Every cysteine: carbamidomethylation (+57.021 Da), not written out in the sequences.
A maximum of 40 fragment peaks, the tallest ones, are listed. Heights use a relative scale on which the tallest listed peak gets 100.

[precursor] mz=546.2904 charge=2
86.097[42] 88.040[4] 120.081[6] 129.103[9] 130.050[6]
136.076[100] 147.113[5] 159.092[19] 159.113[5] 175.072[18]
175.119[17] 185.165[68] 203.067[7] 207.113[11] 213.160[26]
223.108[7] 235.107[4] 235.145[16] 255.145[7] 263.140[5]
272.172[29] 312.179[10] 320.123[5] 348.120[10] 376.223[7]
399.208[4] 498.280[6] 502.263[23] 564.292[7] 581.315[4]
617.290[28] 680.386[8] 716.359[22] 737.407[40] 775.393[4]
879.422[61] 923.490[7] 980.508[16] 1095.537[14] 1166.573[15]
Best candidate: VIYVDTEPR - almost certain
PTMs: none | Chemical formula: C49H78N12O16 | Calculated mass: 1090.5659 Da | Mass error: +0.3 ppm | Share of listed intensity explained: 65% | Backbone bonds with an ion: 6 of 8 | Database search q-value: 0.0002 | Neutral mass: 1090.566 Da
Identified fragments: 86.097 L/I immonium; 88.040 D immonium; 136.076 Y immonium; 175.119 y1; 185.165 a2; 213.160 b2; 235.145 internal-YV-CO; 255.145 y2-NH3; 263.140 internal-YV; 272.172 y2; 376.223 b3; 502.263 y4; 617.290 y5; 716.359 y6; 879.422 y7

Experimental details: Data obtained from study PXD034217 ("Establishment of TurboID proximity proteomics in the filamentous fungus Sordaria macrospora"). Taxon: Sordaria macrospora. Mycelium ground in liquid nitrogen, lysed, SDS-denatured; biotinylated proteins enriched on Strep-Tactin Sepharose, short SDS-PAGE, in-gel trypsin digest, C18 StageTips; nanoLC C18 50 cm, Q Exactive HF, HCD, label-free quantification (MaxQuant). The proteins underwent trypsin digestion. MS instrument: Q Exactive HF. Processing: isotope clusters collapsed and converted to charge 1; other peaks left as measured.